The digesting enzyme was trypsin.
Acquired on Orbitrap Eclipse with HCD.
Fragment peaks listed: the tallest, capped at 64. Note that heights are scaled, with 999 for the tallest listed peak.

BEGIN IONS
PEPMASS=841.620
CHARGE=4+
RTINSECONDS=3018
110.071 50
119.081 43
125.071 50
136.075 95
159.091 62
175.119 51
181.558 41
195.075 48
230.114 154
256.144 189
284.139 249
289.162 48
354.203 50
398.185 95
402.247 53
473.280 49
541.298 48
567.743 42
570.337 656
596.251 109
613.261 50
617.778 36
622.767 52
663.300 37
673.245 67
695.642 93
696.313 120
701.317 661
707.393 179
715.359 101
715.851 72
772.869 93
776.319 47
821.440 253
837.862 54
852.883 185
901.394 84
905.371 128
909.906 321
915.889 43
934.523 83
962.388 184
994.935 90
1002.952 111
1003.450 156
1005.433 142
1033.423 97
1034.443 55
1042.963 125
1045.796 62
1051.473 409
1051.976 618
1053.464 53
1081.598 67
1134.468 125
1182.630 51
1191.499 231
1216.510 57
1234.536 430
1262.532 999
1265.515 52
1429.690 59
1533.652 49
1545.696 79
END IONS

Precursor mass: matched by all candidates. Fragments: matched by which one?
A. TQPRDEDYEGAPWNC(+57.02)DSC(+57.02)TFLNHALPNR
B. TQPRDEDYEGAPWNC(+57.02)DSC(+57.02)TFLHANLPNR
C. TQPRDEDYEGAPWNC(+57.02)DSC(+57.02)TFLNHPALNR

Candidate C: TQPRDEDYEGAPWNC(+57.02)DSC(+57.02)TFLNHPALNR. A count of matched b and y ions gives 25 for A, 22 for B and 27 for C.

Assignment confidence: near certain, 99%
Peak labels:
imm(H)	110.071
imm(Y)	136.075
imm(W)	159.091
y1	175.119
b2	230.114
internal PW-CO	256.144
internal PW	284.139
y2	289.162
y6^2+	354.203
internal PWN	398.185
y3	402.247
y4	473.280
y9^2+	541.298
b9^2+	567.743
y5	570.337
b10^2+	596.251
internal PRDED	613.261
b11-H2O^2+	622.767
internal PWNC(+57.02)D	673.245
y17^3+	701.317
y6	707.393
y12^2+	715.359
y13^2+	772.869
internal PRDEDY	776.319
y7	821.440
y14^2+	852.883
y15-NH3^2+	901.394
y15^2+	909.906
y8	934.523
y16^2+	1002.952
y16^2+ M+1	1003.450
b8	1005.433
y17-NH3^2+	1042.963
y17^2+	1051.473
y17^2+ M+1	1051.976
y9	1081.598
b9	1134.468
y10	1182.630
b10	1191.499
a11	1234.536
b11	1262.532
y12	1429.690